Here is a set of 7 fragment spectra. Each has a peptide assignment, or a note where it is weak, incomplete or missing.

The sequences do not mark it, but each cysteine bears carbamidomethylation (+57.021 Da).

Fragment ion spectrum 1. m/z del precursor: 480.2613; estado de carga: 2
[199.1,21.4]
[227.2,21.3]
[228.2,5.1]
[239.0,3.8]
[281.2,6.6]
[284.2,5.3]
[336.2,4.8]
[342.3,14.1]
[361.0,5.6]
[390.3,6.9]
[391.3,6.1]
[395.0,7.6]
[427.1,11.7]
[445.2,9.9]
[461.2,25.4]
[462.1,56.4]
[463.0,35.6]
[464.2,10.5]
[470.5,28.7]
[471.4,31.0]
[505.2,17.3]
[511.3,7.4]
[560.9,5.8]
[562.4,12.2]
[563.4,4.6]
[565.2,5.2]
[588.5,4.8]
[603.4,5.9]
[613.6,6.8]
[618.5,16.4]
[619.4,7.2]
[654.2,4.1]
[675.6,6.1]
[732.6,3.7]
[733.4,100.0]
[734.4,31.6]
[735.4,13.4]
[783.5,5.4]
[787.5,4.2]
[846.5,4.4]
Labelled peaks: -
Ranked matches: unassigned

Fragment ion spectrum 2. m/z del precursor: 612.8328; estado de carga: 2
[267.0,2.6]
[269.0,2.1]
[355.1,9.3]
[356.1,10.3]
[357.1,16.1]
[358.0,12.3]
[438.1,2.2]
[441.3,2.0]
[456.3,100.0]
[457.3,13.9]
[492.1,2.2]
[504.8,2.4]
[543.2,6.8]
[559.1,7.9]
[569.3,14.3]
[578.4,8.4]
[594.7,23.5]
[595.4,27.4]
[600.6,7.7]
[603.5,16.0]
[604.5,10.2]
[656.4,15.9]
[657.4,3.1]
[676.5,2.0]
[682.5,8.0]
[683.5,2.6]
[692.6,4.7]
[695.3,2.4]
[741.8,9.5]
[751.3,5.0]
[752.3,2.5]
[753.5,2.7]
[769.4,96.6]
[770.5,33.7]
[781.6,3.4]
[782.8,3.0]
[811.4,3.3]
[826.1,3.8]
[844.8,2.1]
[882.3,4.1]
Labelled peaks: y4 (456.3) | y5 (569.3) | y6 (682.5) | y7 (781.6) | b6 (543.2) | b7 (656.4) | b8 (769.4) | b8-H2O (751.3) | y4 iso1 (457.3) | b7 iso1 (657.4) | y6 iso1 (683.5) | b8-H2O iso1 (752.3) | b8 iso1 (770.5)
Ranked matches:
1. GDAAEVLLPPSR (0.85)
Precursor mass error: +0.0 ppm
Intensity explained: 60%
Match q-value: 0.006

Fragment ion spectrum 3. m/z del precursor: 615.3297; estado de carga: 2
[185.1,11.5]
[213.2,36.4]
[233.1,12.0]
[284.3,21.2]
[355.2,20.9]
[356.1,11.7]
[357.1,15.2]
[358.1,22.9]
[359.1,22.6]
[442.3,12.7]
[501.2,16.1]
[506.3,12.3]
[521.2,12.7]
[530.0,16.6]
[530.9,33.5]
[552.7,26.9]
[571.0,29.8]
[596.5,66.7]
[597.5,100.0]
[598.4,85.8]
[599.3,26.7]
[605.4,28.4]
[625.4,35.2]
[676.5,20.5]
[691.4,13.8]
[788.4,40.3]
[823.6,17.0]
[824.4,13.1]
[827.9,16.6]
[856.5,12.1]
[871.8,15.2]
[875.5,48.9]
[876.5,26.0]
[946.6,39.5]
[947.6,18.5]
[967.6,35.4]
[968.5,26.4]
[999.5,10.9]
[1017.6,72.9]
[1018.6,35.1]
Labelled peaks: y5 (625.4) | y6 (788.4) | y7 (875.5) | y8 (946.6) | y9 (1017.6) | b2 (213.2) | b3 (284.3) | b4 (355.2) | b5 (442.3) | b6 (605.4) | a2 (185.1) | y7 iso1 (876.5) | y8 iso1 (947.6) | y9 iso1 (1018.6)
Ranked matches:
1. VLAASYPYFAK (0.75)

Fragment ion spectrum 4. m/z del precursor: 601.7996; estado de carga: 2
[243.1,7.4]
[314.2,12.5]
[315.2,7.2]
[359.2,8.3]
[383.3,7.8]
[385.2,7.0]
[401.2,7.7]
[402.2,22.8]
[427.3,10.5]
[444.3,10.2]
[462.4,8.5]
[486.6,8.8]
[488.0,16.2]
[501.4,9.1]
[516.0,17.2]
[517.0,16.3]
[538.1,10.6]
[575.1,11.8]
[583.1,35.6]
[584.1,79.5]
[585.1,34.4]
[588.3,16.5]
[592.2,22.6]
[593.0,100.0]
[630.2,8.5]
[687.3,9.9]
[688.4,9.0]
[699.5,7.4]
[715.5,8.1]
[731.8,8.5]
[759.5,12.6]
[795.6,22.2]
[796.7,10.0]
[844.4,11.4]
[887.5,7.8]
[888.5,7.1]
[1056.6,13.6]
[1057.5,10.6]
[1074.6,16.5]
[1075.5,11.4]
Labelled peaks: -
Ranked matches: no peptide assigned

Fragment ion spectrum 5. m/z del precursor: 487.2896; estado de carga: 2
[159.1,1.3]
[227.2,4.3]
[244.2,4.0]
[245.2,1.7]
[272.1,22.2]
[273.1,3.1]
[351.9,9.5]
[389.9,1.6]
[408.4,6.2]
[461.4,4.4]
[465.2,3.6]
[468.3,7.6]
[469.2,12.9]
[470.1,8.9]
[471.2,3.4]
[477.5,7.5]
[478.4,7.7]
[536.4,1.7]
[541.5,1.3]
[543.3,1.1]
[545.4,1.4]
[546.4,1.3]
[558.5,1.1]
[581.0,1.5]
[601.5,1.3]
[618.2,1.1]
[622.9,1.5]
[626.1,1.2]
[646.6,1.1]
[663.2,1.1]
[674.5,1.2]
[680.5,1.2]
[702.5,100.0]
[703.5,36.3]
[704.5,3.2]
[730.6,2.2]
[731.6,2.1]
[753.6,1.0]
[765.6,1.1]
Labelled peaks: y6 (702.5) | y6^2 (351.9) | y7^2 (408.4) | b3 (272.1) | b7 (730.6) | y2-NH3 (227.2) | p-H2O^2 (478.4) | y6 iso1 (703.5)
Ranked matches:
1. TGIPTFIPK (0.35)
2. TGIPTFLPK (0.15)

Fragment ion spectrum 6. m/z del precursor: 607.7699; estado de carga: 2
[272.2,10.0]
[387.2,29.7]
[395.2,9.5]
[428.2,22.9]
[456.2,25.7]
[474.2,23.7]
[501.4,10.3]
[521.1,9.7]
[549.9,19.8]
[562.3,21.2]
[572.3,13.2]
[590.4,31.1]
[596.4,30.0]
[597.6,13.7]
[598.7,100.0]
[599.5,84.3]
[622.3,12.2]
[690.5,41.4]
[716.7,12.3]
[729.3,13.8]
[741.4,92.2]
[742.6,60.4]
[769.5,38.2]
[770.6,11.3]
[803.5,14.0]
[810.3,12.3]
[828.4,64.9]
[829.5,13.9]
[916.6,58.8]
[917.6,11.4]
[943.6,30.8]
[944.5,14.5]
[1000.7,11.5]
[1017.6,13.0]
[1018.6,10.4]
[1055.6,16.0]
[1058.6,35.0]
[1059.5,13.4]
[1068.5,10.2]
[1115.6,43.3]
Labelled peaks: -
Ranked matches: unassigned

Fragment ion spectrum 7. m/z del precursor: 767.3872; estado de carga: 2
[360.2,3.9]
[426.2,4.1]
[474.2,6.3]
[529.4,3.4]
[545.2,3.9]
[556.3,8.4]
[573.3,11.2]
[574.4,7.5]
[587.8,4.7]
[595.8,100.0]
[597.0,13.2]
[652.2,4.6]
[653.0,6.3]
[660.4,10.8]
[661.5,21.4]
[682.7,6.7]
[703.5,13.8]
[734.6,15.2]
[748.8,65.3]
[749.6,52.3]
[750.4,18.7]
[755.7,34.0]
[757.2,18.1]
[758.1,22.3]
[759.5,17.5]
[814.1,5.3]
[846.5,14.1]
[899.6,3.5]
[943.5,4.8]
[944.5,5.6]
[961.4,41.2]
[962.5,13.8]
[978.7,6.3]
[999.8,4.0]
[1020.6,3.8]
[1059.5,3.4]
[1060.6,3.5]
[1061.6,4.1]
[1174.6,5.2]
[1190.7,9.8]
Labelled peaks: y7 (759.5) | y8 (846.5) | y9 (961.4) | y10 (1060.6) | y11 (1174.6) | y11^2 (587.8) | y12^2 (661.5) | b3 (360.2) | b4 (474.2) | b5 (573.3) | b9 (943.5) | y9-NH3 (944.5) | b5-NH3 (556.3) | a5 (545.2) | a6 (660.4) | y9 iso1 (962.5)
Ranked matches:
1. VLFNVDSPANTSNR (0.99)
Precursor mass error: +1.0 ppm
Intensity explained: 29%
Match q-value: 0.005

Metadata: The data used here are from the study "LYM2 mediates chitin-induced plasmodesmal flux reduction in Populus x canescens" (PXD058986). Species of origin: Populus tremula x Populus alba. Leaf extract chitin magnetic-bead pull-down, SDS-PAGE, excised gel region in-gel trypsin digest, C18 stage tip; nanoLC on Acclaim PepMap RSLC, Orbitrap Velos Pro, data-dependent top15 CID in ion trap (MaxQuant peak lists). For digestion, trypsin was used. MS/MS acquired on LTQ Orbitrap Velos. MS2 resolution: low (0.5 m/z tolerance).